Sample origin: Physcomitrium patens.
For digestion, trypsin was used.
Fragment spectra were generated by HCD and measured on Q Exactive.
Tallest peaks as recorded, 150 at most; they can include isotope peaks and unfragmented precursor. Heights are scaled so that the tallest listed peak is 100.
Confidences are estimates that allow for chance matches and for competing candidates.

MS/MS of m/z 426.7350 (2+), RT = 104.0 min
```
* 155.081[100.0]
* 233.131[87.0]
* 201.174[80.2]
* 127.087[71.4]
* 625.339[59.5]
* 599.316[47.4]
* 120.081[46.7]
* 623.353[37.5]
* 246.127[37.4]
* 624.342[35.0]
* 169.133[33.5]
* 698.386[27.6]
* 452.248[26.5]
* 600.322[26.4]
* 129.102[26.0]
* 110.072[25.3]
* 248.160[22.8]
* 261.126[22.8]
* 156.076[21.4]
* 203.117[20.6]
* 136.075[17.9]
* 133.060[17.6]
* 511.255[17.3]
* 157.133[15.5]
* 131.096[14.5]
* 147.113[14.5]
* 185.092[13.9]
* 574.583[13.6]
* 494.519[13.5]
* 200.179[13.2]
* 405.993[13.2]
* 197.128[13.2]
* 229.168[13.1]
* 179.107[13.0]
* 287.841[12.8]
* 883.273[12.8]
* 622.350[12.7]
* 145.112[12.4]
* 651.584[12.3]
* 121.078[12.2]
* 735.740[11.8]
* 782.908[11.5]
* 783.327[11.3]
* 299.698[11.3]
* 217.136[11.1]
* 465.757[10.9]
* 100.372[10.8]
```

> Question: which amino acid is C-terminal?
Lysine (K)

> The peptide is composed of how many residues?
8 residues long.

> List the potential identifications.
GPVFGFTK [99%]

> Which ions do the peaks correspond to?
imm F	120.081
a2	127.087
y1-H2O	129.102
y1	147.113
b2	155.081
y2	248.160
y4	452.248
y5	599.316
y5 isotope	600.322
y6	698.386

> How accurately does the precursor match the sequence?
The m/z should be 426.7343 in theory, so the error is +1.5 ppm.

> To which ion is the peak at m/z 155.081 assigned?
Ion b2 is the peak at m/z 155.081: the first 2 residues (GP), charge 1+.

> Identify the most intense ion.
m/z 155.081 is labelled b2, which refers to the first 2 residues (GP), charge 1+.

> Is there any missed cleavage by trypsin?
None were missed.